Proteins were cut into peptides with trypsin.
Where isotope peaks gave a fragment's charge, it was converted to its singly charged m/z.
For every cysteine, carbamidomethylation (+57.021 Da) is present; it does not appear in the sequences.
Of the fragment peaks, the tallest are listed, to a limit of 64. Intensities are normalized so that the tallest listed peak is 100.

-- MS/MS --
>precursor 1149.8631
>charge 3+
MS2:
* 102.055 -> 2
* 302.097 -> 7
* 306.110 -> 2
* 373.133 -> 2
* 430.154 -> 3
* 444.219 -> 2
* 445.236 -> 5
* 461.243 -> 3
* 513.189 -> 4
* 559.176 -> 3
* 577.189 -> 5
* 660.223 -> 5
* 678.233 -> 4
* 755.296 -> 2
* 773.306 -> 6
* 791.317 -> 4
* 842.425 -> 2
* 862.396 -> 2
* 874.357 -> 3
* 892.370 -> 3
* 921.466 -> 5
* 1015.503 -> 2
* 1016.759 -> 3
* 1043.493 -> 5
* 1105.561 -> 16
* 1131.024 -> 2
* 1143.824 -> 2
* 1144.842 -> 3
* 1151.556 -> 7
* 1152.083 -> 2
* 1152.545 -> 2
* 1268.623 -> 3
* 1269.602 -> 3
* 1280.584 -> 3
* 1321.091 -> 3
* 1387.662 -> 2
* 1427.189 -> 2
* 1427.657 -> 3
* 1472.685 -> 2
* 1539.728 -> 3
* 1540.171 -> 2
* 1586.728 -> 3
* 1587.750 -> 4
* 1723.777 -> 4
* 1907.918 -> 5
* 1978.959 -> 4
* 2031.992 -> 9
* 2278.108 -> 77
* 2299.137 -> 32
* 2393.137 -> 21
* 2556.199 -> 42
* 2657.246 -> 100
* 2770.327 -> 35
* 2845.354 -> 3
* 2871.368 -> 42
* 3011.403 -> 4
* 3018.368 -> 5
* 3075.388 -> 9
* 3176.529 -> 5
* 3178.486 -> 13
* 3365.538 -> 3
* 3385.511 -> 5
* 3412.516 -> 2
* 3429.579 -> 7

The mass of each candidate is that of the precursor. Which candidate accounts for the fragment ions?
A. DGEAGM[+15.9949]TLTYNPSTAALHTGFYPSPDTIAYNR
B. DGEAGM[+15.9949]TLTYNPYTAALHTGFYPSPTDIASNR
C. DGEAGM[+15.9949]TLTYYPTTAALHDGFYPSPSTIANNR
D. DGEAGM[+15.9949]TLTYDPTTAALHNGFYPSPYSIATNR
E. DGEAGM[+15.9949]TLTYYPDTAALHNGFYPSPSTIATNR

Pick D, DGEAGM[+15.9949]TLTYDPTTAALHNGFYPSPYSIATNR. Matched b and y ion counts: 12 for A, 12 for B, 13 for C, 19 for D and 13 for E.

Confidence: 0.99
Fragment matches: 102.06 immonium E, 302.10 b3, 306.11 int. GM[+15.9949]T, 373.13 b4, 430.15 b5, 444.22 y4-NH3, 461.24 y4, 513.19 b6-CH4SO, 559.18 b6-H2O, 577.19 b6, 660.22 b7-H2O, 678.23 b7, 773.31 b8-H2O, 791.32 b8, 874.36 b9-H2O, 892.37 b9, 921.47 y8, 1105.56 y10, 1268.62 y11, 1269.60 y23-H2O++, 1427.19 y26-H2O++, 1907.92 y17, 1978.96 y18, 2278.11 y21, 2393.14 y22, 2556.20 y23, 2657.25 y24, 2770.33 y25, 2871.37 y26